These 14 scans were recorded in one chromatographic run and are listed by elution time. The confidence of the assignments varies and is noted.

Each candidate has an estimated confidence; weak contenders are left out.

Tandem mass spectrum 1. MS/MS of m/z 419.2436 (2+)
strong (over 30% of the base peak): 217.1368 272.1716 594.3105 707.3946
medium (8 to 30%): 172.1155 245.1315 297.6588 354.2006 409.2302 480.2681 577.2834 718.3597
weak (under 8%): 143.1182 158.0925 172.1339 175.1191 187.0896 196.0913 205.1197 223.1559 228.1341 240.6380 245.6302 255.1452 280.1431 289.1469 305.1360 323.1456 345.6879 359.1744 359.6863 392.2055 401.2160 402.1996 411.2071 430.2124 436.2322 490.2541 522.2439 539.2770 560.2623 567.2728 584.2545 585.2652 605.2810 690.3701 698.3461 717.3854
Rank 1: not identified
Seems to contain ions of: MLNAHPR, 2+, precursor 419.72. Ions: y1 175.1191, b2 245.1315, y2 272.1716, b3 359.1744, y3 409.2302, b4 430.2124, y4 480.2681, b5 567.2728, y5 594.3105, y6 707.3946

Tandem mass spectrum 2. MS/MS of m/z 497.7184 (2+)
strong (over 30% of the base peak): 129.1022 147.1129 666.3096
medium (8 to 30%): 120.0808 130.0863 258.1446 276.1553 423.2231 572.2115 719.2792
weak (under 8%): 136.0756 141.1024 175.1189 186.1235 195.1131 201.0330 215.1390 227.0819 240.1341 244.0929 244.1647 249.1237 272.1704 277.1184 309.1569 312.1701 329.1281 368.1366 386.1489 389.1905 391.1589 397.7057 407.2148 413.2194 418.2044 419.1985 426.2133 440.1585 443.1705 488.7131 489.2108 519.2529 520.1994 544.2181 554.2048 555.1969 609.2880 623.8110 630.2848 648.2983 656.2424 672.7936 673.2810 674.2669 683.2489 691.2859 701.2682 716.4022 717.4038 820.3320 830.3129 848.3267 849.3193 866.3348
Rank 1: no reliable match

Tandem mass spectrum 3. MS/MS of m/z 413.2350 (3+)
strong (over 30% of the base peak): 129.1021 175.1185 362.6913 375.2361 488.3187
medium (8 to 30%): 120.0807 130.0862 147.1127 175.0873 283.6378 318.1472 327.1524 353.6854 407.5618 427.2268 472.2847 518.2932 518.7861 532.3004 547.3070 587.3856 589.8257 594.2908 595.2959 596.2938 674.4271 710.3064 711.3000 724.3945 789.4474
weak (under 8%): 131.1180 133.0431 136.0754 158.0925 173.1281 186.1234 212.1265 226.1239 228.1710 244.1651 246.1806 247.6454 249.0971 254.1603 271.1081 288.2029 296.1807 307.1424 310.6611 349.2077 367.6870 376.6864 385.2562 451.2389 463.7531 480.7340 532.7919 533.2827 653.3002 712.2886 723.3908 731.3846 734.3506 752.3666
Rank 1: not identified
Seems to contain ions of: GKQHDSVLSLR, 3+, precursor 413.90. Ions: y1 175.1185, b2 186.1234, y2 288.2029, y3 375.2361, b4 451.2389, y4 488.3187, y5 587.3856, b6 653.3002, b7 752.3666, y7 789.4474

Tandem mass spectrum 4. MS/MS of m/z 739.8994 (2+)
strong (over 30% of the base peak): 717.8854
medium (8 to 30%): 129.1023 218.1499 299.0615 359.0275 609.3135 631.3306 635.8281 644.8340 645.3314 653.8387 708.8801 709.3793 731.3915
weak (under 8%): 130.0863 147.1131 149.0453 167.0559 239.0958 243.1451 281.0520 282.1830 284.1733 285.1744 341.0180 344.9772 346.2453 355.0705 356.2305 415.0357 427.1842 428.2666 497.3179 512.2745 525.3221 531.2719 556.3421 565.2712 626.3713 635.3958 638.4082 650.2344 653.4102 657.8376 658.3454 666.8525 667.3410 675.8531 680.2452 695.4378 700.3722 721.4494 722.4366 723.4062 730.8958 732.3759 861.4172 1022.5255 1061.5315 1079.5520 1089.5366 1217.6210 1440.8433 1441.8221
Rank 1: unassigned

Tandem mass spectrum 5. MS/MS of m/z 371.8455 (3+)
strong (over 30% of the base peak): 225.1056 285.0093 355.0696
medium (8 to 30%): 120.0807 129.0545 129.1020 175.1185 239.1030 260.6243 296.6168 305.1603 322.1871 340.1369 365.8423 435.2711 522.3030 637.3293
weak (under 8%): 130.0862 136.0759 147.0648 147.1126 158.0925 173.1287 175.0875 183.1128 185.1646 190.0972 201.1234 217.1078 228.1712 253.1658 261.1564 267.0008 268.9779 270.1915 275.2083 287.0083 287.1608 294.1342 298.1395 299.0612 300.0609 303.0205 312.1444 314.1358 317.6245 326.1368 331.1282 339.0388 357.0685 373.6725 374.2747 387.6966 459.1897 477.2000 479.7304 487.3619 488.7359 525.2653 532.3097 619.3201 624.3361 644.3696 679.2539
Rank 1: not identified

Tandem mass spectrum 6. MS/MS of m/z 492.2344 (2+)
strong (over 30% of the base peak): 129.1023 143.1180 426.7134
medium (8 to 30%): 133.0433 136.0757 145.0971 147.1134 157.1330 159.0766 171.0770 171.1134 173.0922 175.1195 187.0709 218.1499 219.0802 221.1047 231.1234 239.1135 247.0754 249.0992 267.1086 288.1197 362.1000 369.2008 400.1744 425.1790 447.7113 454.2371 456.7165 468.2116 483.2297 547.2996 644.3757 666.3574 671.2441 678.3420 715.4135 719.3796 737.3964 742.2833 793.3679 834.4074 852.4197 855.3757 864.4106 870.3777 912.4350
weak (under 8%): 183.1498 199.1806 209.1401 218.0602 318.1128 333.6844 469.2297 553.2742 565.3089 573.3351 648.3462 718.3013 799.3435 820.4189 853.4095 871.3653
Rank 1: ADMLFSSGR
Assignment confidence: toss-up
Assignments:
ion	m/z
a2	159.0766
y1	175.1195
b2	187.0709
b3	318.1128
y6^2+	333.6844
y8-H2O^2+	447.7113
y8^2+	456.7165
precursor-H2O^2+	483.2297
y5	553.2742
y6-H2O	648.3462
y6	666.3574
y8	912.4350

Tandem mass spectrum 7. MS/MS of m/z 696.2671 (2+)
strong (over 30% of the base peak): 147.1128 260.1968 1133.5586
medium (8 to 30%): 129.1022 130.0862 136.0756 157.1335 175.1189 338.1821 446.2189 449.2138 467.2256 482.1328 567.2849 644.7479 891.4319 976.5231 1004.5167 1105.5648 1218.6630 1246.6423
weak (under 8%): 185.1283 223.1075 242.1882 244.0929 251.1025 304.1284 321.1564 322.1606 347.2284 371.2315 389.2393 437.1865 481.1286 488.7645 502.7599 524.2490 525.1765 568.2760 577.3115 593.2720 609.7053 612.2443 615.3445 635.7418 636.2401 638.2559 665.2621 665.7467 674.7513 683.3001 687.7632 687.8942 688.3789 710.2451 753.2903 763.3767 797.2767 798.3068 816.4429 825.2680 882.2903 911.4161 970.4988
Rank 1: no reliable match

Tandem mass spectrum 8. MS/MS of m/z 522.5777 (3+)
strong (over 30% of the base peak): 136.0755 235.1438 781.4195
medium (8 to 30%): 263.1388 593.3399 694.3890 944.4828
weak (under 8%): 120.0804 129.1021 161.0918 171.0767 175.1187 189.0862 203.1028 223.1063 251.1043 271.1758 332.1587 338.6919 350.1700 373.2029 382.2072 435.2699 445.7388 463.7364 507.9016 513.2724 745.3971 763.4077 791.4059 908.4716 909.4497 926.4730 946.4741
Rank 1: no reliable match
Seems to contain ions of: VYSTASFLR, 2+, precursor 522.28. Ions: y1 175.1187, b2 263.1388, b3 350.1700, y3 435.2699, y5 593.3399, y6 694.3890, y7 781.4195, y8 944.4828

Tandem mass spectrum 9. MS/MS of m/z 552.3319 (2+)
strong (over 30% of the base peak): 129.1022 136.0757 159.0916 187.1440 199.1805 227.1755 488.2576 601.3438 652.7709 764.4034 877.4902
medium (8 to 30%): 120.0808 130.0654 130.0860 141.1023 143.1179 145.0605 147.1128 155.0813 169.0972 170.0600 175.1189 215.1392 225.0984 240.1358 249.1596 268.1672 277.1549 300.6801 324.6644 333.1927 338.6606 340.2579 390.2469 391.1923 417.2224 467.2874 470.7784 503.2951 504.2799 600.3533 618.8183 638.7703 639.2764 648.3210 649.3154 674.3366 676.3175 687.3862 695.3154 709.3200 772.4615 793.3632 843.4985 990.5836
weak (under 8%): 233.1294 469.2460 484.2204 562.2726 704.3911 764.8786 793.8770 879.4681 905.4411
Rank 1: no peptide assigned

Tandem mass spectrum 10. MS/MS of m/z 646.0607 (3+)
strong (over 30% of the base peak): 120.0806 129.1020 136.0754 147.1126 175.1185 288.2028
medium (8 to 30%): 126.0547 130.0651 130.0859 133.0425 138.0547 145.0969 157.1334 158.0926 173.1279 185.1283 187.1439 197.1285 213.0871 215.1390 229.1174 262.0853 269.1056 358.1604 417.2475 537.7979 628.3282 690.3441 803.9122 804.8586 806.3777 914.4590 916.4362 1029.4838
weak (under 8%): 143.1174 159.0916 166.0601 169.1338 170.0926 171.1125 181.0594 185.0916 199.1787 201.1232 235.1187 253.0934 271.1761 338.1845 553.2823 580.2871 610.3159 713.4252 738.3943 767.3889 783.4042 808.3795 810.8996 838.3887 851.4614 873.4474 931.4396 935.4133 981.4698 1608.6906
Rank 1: unidentified

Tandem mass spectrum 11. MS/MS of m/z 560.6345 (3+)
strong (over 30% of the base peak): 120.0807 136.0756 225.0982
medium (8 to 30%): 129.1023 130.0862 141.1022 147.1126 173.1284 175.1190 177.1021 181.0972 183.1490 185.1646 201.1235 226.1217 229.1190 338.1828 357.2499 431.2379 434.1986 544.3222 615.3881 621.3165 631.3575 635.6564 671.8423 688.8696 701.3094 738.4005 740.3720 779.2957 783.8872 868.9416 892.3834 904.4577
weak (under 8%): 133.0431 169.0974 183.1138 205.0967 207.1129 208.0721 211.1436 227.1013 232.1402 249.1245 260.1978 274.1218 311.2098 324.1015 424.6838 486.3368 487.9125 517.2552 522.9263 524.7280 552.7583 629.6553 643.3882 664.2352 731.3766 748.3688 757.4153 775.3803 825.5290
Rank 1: GFVDADRYLVIGAQR
Assignment confidence: very likely
Mods: none
Formula: C75H118N22O22
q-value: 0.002
From protein: Transferrin receptor protein 1 (A0A8C4GG21)
Assignments:
ion	m/z
imm F	120.0807
imm Y	136.0756
y1	175.1190
a2	177.1021
b2	205.0967
y4	431.2379
y5	544.3222
y11^2+	631.3575
y6	643.3882
y12^2+	688.8696
y13^2+	738.4005

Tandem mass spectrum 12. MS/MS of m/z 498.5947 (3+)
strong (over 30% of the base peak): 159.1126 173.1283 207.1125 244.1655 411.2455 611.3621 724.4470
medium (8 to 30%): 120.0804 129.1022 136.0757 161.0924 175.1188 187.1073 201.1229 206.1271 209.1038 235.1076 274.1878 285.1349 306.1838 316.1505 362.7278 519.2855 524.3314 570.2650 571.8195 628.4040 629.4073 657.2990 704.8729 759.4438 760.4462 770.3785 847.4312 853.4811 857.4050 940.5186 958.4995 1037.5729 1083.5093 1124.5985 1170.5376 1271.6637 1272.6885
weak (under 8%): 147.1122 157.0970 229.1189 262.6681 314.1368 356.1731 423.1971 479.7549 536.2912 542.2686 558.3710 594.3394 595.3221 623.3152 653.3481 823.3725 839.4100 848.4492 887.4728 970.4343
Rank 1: unknown

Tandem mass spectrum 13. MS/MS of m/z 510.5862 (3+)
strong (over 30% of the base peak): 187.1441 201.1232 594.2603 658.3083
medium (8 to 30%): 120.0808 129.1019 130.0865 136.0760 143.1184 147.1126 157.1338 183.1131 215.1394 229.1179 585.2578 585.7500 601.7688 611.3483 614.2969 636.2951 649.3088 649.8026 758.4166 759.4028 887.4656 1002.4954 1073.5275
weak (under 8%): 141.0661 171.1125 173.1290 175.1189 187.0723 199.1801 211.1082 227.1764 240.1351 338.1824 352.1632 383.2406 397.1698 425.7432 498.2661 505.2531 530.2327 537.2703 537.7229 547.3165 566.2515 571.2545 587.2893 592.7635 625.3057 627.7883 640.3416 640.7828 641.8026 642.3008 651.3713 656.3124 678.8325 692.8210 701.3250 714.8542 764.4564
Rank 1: no reliable match

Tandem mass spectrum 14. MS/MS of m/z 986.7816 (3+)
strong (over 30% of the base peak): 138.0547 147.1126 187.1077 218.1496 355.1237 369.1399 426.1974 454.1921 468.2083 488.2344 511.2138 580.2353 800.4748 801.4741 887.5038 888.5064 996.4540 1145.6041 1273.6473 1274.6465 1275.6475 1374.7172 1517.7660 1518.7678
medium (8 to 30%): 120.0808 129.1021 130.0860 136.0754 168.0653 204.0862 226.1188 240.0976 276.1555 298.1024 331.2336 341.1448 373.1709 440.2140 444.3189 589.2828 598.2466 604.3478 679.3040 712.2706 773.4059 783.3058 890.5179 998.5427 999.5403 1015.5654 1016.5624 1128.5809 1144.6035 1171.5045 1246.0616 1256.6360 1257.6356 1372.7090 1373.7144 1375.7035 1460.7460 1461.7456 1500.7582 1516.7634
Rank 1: not identified

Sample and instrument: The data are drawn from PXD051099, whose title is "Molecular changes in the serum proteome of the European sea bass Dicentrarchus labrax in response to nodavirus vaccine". The sample was prepared from Dicentrarchus labrax. The study characterises the serum proteome of European sea bass by shotgun proteomics and compares serum from fish vaccinated against red-spotted grouper nervous necrosis nodavirus (RGNNV) with serum from unvaccinated fish. Conditions of this sample: material: blood serum. Enzymatic digestion was performed using trypsin. Recorded on Orbitrap Exploris 480.